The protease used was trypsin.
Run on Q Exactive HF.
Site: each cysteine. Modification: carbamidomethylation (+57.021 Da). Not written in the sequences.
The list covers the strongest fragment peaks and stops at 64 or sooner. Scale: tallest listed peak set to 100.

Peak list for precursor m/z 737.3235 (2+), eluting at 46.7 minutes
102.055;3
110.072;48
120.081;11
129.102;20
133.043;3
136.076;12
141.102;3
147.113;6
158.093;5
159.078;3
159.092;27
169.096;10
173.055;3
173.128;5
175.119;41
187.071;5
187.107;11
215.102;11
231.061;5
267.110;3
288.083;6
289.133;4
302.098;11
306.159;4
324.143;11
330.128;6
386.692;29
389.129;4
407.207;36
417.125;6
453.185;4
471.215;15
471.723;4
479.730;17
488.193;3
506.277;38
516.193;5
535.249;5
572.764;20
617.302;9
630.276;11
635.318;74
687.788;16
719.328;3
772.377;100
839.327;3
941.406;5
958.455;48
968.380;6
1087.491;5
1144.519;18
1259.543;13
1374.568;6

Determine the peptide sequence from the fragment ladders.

The 2+ precursor ion, m/z 737.3235, has neutral mass 1472.632 Da.

y series, C-terminal end first, starting from the mass of water plus a proton (19.018):
y1 175.119: +156.101 = R
y2 306.159: +131.040 = M
y3 407.207: +101.048 = T
y4 506.277: +99.070 = V
y5 635.318: +129.041 = E
y6 772.377: +137.059 = H
y7 958.455: +186.078 = W
y8 1087.491: +129.036 = E
y9 1144.519: +57.028 = G
y10 1259.543: +115.024 = D
y11 1374.568: +115.025 = D
Mass difference, last y ion to MH+: 99.07 = V

The b-ion series, read from the N-terminus, with a start of 1.007 (one proton):
b2 215.102: +214.095 = a gap that fits D + V (order open)
b3 330.128: +115.026 = D
b 516.193: +186.065 = a gap that fits W, or A + D, or E + G (order open)
b 839.327: +323.134 = a gap that fits H + W (order open)
b 968.380: +129.053 = E

The sequence assigned to this spectrum is VDDGEWHEVTMR, and its computed mass is 1472.635 Da.

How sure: 99%
Fragment ions:
mz,ion
175.119,y1
306.159,y2
407.207,y3
506.277,y4
635.318,y5
772.377,y6
386.692,y6^2
958.455,y7
479.730,y7^2
1087.491,y8
1144.519,y9
572.764,y9^2
1259.543,y10
630.276,y10^2
1374.568,y11
687.788,y11^2
215.102,b2
330.128,b3
516.193,b5
839.327,b7
968.380,b8
158.093,y1-17
289.133,y2-17
617.302,y5-18
471.215,y7-17^2
535.249,y8-18^2
187.107,a2
173.055,internal DG
187.071,internal GE
231.061,internal DD
267.110,internal HE
288.083,internal DDG
302.098,internal DGE
324.143,internal WH
417.125,internal DDGE
453.185,internal EWH
102.055,imm(E)
110.072,imm(H)
159.092,imm(W)